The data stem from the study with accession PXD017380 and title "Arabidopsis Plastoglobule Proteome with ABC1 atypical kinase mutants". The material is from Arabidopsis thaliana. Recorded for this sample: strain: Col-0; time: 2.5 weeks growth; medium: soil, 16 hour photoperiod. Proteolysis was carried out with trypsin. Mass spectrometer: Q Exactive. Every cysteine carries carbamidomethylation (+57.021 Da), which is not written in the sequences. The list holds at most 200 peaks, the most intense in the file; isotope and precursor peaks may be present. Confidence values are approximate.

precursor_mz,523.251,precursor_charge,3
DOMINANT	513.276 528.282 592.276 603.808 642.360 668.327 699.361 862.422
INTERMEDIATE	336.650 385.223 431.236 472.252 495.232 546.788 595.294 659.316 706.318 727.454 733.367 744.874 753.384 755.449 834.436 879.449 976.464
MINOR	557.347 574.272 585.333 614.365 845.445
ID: RLQDWYNPGSM(ox)GK
Match confidence: fairly high
Not ruled out: none close
PTMs: oxidation on M11; Matched intensity: 42%; From protein: Photosystem I chlorophyll a/b-binding protein 3-1, chloroplastic (LHCA3, Q9SY97); Location: 170-182; Observed mass: 1566.731 Da
Fragment ions:
592.276  y6
706.318  y7
513.276  b4
699.361  b5
862.422  b6
976.464  b7
574.272  y6-H2O